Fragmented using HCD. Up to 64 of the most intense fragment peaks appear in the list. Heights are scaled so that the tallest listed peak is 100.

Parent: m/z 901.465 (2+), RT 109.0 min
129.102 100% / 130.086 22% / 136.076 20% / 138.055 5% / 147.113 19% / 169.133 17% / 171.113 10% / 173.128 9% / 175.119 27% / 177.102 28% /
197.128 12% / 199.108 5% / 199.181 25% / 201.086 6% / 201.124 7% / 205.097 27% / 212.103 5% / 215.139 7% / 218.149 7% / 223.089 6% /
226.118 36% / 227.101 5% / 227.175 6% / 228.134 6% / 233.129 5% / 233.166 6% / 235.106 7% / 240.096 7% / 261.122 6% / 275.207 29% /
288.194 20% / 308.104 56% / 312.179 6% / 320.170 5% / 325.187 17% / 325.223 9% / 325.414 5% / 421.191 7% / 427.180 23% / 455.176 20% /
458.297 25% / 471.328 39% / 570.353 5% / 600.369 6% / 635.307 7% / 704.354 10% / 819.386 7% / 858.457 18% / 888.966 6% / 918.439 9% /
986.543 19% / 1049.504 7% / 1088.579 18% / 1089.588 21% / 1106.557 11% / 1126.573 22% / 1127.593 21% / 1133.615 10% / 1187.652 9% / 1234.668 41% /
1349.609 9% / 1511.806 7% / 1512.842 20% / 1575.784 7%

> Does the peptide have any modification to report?
Yes, the following: carbamidomethylation on C2.

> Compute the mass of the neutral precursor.
Multiplying (m/z − 1.00728) by 2 gives a neutral mass of 1800.915 Da.

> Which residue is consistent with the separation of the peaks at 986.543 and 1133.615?
The peaks are 147.072 apart, matching phenylalanine (F) with residue mass 147.068.

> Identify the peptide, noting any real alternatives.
{"FC[Carbamidomethyl]FITFKEEEPVKK": "99%"}

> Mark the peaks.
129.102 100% y1-H2O / 130.086 22% y1-NH3 / 136.076 20% unknown / 138.055 5% unknown / 147.113 19% y1 / 169.133 17% unknown / 171.113 10% unknown / 173.128 9% unknown / 175.119 27% unknown / 177.102 28% unknown /
197.128 12% unknown / 199.108 5% unknown / 199.181 25% unknown / 201.086 6% unknown / 201.124 7% unknown / 205.097 27% unknown / 212.103 5% unknown / 215.139 7% unknown / 218.149 7% unknown / 223.089 6% unknown /
226.118 36% unknown / 227.101 5% unknown / 227.175 6% unknown / 228.134 6% unknown / 233.129 5% unknown / 233.166 6% unknown / 235.106 7% unknown / 240.096 7% unknown / 261.122 6% unknown / 275.207 29% y2 /
288.194 20% unknown / 308.104 56% b2 / 312.179 6% unknown / 320.170 5% unknown / 325.187 17% unknown / 325.223 9% int. PVK / 325.414 5% unknown / 421.191 7% int. C[Carbamidomethyl]FI / 427.180 23% a3 / 455.176 20% b3 /
458.297 25% unknown / 471.328 39% y4 / 570.353 5% unknown / 600.369 6% y5 / 635.307 7% unknown / 704.354 10% unknown / 819.386 7% unknown / 858.457 18% y7 / 888.966 6% unknown / 918.439 9% unknown /
986.543 19% y8 / 1049.504 7% unknown / 1088.579 18% unknown / 1089.588 21% unknown / 1106.557 11% unknown / 1126.573 22% unknown / 1127.593 21% unknown / 1133.615 10% y9 / 1187.652 9% unknown / 1234.668 41% y10 /
1349.609 9% unknown / 1511.806 7% unknown / 1512.842 20% unknown / 1575.784 7% unknown

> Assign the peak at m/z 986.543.
Peak at m/z 986.543, assigned y8: the last 8 residues (KEEEPVKK), charge 1+.

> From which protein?
Heterogeneous nuclear ribonucleoprotein D0 (HNRNPD, Q14103), residues 225 to 238.